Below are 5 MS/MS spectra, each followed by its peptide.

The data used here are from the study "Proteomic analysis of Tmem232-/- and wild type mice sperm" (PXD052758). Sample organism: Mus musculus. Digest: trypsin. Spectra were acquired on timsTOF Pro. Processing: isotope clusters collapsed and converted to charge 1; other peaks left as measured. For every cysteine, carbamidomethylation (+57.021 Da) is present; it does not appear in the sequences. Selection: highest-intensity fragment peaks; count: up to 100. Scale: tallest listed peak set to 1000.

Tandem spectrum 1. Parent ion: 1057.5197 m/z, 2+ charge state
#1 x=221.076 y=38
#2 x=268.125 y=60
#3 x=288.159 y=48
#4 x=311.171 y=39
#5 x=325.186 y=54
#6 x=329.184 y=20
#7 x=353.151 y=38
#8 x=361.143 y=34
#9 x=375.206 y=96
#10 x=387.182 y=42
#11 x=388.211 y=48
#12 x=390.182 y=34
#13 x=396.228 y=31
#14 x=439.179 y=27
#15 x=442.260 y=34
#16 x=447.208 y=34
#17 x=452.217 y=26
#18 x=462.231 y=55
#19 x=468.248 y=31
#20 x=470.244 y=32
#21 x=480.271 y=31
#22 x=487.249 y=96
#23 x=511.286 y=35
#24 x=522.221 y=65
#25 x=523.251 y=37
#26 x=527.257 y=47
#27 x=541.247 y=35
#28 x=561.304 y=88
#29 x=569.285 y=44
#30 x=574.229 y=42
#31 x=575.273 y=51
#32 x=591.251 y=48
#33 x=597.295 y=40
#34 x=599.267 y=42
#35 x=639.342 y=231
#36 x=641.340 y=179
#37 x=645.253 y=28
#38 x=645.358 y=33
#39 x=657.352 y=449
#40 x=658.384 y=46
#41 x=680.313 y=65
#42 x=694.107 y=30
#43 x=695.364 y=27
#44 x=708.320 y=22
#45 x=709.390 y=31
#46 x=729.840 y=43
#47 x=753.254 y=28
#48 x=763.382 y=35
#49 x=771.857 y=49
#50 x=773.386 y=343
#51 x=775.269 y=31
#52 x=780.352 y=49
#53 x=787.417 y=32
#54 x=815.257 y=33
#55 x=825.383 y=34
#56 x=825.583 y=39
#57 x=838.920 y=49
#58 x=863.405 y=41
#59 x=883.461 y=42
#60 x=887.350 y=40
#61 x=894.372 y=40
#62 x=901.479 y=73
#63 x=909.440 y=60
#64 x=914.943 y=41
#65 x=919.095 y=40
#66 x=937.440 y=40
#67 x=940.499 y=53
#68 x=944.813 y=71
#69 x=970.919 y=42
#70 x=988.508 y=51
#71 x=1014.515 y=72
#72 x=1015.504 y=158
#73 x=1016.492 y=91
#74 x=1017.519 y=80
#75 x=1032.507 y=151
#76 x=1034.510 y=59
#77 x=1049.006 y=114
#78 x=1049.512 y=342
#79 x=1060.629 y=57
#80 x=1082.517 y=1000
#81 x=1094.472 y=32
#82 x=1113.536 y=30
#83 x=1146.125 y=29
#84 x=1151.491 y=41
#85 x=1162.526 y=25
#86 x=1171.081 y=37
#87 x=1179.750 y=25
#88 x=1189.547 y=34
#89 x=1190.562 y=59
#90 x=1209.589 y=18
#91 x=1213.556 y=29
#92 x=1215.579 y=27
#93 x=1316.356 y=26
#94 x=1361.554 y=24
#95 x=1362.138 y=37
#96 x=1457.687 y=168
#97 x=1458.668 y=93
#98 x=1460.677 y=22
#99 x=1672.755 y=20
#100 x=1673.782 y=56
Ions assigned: 375.206 [y3 +PMK], 462.231 [y4 +S], 561.304 [y5 +V], 773.386 [y7 +PD], 1082.517 [y10 +PPD], 1213.556 [y11 +M], 1457.687 [y13 +PF], 1672.755 [y15 +NT], 329.184 [b4], 442.260 [b5 +L], 657.352 [b7 +NT], 901.479 [b9 +PF], 1032.507 [b10 +M], 311.171 [b4-H2O], 639.342 [b7-H2O], 883.461 [b9-H2O], 1014.515 [b10-H2O], 1015.504 [b10-NH3], 1209.589 [b12-NH3], 1049.006 [prec-NH3++], 522.221 [internal-PPDPD]
Plausible peptides:
  AVASLNTPFMPPDPDVSPMK: 90%

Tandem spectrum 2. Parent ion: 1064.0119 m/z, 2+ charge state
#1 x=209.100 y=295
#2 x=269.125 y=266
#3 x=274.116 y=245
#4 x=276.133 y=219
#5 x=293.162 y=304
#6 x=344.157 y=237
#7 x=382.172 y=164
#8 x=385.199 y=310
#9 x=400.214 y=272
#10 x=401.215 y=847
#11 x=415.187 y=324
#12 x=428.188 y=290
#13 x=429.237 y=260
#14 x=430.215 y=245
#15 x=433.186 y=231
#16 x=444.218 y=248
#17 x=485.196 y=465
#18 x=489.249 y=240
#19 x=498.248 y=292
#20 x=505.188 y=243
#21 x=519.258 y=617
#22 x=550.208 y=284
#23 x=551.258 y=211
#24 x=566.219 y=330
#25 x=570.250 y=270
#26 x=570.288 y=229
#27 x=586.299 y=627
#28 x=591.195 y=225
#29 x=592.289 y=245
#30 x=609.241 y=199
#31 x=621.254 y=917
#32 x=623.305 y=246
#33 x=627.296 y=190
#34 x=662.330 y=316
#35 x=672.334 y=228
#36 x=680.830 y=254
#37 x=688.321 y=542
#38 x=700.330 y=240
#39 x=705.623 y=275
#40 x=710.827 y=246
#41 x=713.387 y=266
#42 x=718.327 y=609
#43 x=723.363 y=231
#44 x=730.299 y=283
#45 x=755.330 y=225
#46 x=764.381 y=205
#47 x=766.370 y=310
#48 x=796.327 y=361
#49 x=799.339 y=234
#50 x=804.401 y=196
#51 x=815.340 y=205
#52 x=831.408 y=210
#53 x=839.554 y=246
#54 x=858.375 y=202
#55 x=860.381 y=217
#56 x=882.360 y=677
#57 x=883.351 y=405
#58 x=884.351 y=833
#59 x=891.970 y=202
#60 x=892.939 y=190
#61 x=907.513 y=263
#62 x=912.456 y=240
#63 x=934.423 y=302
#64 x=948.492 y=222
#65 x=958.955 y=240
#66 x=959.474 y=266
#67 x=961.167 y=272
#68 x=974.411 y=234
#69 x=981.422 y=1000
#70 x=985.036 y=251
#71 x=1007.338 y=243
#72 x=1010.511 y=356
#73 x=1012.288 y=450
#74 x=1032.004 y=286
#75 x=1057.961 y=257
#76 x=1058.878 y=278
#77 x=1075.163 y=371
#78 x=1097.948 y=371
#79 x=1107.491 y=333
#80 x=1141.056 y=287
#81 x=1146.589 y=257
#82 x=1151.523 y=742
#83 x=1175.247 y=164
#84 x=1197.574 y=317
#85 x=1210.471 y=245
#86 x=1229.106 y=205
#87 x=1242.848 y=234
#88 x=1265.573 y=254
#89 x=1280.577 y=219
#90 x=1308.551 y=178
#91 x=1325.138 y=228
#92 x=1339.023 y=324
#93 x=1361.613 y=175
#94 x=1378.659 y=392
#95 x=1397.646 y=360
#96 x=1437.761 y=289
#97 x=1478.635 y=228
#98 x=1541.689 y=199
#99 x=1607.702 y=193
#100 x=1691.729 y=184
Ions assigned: 609.241 [y6], 882.360 [y8 +SW], 981.422 [y9 +V], 1151.523 [y11 +GI], 1378.659 [y13 +QV], 1541.689 [y14 +Y], 400.214 [b4], 586.299 [b5 +W], 1146.589 [b10], 1361.613 [y13-NH3], 680.830 [y13-H2O++], 269.125 [b3-H2O], 860.381 [b7-NH3], 959.474 [b8-NH3]
Plausible peptides:
  NTAIWYQVGIVSWGMGCGK: 90%

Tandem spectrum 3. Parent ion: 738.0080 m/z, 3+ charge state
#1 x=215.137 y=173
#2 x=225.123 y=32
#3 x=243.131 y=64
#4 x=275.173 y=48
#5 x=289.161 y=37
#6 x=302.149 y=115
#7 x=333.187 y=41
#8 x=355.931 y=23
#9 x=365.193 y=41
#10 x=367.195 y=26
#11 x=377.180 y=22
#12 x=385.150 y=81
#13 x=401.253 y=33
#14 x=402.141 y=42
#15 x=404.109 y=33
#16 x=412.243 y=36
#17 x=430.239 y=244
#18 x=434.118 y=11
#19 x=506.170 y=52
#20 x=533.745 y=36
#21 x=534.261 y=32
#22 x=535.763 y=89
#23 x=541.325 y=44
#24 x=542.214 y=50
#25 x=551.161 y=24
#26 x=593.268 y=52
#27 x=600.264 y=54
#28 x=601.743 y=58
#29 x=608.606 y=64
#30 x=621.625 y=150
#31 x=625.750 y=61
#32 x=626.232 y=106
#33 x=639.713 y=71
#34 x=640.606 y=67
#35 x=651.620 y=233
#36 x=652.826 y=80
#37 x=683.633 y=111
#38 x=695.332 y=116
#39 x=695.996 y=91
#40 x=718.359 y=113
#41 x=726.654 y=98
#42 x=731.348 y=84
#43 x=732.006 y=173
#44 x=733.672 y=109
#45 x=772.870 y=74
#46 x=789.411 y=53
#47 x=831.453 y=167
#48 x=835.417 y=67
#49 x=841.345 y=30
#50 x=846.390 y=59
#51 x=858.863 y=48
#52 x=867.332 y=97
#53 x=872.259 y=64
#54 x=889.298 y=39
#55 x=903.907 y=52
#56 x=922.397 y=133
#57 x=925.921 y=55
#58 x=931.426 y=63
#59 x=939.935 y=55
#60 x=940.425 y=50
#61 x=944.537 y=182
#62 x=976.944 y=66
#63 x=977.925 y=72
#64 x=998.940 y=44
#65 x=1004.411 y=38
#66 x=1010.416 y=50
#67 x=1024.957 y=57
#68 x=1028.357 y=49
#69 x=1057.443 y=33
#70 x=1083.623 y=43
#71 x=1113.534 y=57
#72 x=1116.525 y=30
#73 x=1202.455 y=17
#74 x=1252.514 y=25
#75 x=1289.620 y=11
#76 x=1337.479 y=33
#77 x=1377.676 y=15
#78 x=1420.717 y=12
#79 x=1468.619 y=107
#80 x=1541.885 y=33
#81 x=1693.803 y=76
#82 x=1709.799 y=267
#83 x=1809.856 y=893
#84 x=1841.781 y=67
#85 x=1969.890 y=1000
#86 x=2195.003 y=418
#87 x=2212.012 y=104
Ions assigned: 333.187 [y2 +WK], 430.239 [y3 +P], 718.359 [y5 +CK], 831.453 [y6 +L], 944.537 [y7 +I], 1809.856 [y14], 1969.890 [y15 +C], 243.131 [b2 +EI], 940.425 [b15++], 846.390 [y13-NH3++], 976.944 [y15-NH3++], 225.123 [b2-H2O], 385.150 [b3-H2O], 626.232 [b10-NH3++], 931.426 [b15-H2O++], 1024.957 [b16-NH3++], 215.137 [a2], 732.006 [prec-H2O+++], 2212.012 [prec], 365.193 [internal-NHI], 551.161 [internal-CTCE]
Plausible peptides:
  EICTCESHNHILCKPWK: 90%

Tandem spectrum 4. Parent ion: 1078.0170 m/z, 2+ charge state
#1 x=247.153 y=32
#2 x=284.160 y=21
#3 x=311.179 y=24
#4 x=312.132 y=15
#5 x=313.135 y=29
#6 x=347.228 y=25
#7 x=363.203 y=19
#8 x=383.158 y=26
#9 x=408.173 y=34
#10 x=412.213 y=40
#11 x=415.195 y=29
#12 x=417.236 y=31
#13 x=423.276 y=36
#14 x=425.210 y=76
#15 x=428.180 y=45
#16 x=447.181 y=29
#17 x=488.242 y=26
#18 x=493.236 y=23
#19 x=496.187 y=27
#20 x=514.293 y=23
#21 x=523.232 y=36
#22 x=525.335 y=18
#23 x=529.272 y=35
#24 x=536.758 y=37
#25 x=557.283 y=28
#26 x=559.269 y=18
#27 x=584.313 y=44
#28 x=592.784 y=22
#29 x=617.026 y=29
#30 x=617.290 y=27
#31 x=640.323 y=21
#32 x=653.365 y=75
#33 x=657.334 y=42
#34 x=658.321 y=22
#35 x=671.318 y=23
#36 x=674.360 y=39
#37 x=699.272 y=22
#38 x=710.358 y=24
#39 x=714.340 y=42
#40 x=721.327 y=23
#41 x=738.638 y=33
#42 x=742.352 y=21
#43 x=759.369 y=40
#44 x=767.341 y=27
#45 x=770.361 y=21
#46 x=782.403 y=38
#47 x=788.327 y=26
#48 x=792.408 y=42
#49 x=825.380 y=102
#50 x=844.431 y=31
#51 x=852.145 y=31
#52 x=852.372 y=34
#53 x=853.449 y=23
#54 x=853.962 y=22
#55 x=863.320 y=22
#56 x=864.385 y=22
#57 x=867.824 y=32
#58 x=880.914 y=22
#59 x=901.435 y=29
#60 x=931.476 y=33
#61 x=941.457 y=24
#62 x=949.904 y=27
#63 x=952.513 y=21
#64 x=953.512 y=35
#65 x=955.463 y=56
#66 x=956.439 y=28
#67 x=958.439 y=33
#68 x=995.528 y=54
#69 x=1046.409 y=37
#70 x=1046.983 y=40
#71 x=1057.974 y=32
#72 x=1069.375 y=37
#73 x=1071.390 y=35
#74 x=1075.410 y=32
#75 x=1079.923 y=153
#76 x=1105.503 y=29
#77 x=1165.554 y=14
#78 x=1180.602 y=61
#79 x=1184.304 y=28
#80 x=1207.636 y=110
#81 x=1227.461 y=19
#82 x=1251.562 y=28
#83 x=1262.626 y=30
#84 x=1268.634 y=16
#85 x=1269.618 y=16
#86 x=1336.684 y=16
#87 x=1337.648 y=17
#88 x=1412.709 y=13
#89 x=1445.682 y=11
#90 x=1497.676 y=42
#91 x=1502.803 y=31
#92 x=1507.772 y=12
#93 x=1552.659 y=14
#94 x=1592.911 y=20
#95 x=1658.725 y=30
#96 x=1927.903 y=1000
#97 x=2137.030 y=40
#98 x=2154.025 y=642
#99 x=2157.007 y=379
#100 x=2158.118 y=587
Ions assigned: 425.210 [y3 +YSR], 710.358 [y6 +DGL], 825.380 [y7 +D], 1180.602 [y10 +LEI], 1927.903 [y17], 557.283 [b5], 658.321 [b6 +T], 759.369 [b7 +T], 1445.682 [b13], 955.463 [y17-H2O++], 640.323 [b6-H2O], 742.352 [b7-NH3]
Plausible peptides:
  NLPTMTTESLEIDDGLYSR: 90%

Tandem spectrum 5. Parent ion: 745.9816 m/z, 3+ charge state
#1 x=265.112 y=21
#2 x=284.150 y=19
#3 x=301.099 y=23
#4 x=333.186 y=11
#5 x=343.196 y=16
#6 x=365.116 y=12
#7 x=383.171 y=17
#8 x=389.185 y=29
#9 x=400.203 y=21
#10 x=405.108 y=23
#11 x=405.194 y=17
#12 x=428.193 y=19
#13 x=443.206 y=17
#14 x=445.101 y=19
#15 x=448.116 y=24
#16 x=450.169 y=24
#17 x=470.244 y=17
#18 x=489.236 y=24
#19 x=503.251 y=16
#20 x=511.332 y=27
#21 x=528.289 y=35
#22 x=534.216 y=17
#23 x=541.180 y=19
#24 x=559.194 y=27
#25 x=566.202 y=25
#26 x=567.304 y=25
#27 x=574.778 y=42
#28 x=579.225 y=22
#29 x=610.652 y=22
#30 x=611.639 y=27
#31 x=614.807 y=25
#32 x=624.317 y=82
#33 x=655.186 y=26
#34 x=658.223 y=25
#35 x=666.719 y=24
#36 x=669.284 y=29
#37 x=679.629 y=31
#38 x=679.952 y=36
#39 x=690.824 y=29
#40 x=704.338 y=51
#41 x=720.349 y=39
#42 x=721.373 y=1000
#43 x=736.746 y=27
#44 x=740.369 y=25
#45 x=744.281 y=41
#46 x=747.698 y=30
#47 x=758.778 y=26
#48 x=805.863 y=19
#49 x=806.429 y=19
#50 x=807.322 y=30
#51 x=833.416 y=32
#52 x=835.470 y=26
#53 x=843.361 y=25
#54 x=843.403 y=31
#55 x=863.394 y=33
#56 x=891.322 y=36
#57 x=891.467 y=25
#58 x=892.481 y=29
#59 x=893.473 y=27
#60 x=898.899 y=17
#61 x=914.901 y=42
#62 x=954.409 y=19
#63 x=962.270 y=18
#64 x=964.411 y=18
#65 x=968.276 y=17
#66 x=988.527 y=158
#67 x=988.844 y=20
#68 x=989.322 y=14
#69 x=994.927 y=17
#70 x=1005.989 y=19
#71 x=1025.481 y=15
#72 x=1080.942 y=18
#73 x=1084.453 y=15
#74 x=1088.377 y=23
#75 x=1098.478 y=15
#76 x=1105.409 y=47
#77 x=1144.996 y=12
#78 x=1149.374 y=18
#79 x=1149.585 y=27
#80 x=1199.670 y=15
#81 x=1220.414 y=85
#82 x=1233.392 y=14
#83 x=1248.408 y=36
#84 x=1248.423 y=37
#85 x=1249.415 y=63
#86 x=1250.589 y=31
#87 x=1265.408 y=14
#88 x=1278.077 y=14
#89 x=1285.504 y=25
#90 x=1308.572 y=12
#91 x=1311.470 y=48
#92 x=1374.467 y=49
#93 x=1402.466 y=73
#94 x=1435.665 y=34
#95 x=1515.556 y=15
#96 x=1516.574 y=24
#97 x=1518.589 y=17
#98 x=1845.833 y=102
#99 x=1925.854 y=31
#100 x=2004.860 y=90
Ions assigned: 333.186 [y3 +GTR], 470.244 [y4 +H], 567.304 [y5 +P], 284.150 [y5++], 624.317 [y6 +G], 721.373 [y7 +P], 891.467 [y9 +GI], 988.527 [y10 +P], 574.778 [y11++ +C], 2004.860 [y17], 1088.377 [b8], 1248.408 [b9 +C], 1402.466 [b11 +PG], 1515.556 [b12 +I], 704.338 [y7-NH3], 1220.414 [a9], 428.193 [internal-CPGI], 443.206 [internal-KCPG]
Plausible peptides:
  ACCCTFCKCPGIPGPHGTR: 99%